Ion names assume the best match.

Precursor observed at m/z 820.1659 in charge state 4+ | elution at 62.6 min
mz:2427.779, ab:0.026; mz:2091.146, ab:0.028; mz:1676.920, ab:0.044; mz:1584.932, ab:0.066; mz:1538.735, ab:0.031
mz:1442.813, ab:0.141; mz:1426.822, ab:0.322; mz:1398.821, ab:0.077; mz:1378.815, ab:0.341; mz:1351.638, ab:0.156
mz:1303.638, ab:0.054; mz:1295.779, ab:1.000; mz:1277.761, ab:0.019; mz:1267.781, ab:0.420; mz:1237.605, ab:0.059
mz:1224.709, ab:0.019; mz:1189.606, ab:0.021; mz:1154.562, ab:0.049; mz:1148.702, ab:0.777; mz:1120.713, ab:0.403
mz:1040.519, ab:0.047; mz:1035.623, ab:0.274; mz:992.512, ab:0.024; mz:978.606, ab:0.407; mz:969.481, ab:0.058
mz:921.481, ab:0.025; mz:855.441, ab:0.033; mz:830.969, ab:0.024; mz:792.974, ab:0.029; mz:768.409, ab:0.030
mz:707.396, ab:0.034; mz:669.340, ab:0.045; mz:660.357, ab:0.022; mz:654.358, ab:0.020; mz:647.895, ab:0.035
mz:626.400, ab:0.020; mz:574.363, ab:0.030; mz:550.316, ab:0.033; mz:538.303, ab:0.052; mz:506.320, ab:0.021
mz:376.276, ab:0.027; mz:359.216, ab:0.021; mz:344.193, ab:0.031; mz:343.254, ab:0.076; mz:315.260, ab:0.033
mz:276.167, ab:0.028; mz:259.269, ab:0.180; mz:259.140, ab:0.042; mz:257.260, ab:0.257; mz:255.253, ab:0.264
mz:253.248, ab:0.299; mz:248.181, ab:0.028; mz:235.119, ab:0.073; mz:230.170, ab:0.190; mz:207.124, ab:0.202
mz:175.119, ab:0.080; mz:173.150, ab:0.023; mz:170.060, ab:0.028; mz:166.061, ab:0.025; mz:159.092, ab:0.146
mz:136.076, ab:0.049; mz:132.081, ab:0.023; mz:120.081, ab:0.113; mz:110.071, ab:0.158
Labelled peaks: 110.07 (immonium H), 120.08 (immonium F), 136.08 (immonium Y), 159.09 (immonium W), 175.12 (y1), 207.12 (int. PH-28), 230.17 (tag ion), 235.12 (int. PH), 259.14 (y2-17), 276.17 (y2), 315.26 (a1), 343.25 (b1), 506.32 (b2), 538.30 (y4), 669.34 (y5), 768.41 (y6), 855.44 (y7), 969.48 (y8), 978.61 (b4), 1035.62 (b5), 1040.52 (y9), 1120.71 (a6), 1148.70 (b6), 1154.56 (y10), 1237.61 (y11-64), 1267.78 (a7), 1277.76 (b7-18), 1295.78 (b7), 1351.64 (y12-64), 1378.82 (b8-64), 1442.81 (b8), 1676.92 (b10)
Interpretation: [TMT6plex]-LYK[TMT6plex]DGIFM[Oxidation]PHWNM[Oxidation]NANSVMYVTR, secure, 98%
Chemical formula: C142[13C]8H227N35[15N]2O39S3
Theoretical neutral mass: 3276.6288 Da
Error: +1.7 ppm
Matched intensity: 72%
Bond coverage: 17 of 22
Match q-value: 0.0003
Residues whose order the peaks leave open: K3-D4, P9-H10, W11-M13, Y20-V21

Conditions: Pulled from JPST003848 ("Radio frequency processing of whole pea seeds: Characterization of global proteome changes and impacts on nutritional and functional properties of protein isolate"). The sample was obtained from Lathyrus oleraceus subsp. oleraceus. Sample conditions: material: seed protein isolate. Protease: trypsin. Mass spectrometer used: Q Exactive.